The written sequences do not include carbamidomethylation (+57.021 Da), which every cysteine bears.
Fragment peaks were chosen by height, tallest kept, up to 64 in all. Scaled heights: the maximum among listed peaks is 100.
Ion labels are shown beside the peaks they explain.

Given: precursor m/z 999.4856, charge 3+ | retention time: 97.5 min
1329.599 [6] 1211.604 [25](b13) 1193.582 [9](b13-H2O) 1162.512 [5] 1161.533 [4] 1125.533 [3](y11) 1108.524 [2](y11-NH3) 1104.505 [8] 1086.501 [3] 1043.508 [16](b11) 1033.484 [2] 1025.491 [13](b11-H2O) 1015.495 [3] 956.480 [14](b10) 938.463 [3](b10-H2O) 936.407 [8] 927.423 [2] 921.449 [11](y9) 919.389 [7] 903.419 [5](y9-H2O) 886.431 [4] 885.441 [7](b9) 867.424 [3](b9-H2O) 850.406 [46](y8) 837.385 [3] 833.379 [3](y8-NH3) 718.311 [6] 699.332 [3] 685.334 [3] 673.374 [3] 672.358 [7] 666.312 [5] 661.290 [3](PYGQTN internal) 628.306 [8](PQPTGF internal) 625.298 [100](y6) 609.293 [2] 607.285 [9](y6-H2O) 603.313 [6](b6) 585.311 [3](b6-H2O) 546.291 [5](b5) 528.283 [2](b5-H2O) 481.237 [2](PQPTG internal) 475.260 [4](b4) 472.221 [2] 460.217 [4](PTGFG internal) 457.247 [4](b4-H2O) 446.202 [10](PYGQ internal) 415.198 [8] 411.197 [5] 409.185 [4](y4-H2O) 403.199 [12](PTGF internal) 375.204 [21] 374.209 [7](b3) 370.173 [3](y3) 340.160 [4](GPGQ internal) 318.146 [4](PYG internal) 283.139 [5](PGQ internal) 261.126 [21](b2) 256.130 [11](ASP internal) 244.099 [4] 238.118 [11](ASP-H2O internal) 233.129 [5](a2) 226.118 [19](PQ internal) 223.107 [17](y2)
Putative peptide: LM[Oxidation]ITAGPGQASPAPYGQTNGFAPQPTGFGF [highly likely]
Calculated mass: 2995.4174 Da | Mass error: +5.8 ppm | Protein match: Clathrin heavy chain (SMACR_05963, A0A8S8ZQY1) | Location: 1649-1678 | Precursor neutral mass: 2995.435 Da | Order taken from the database: L1-M2, P7-Q9, P12-A13, P14-N19, G20-F21, P23-Q24, P25-G27, G29-F30

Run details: This one is from Sordaria macrospora. Recorded for this sample: strain: R19027 (wild type); genotype: wild type; genome: PRJNA391581; material: mycelium; time: 7 days; medium: BMM liquid medium; method: trypsin digestion, pH 8. The digest was prepared with trypsin.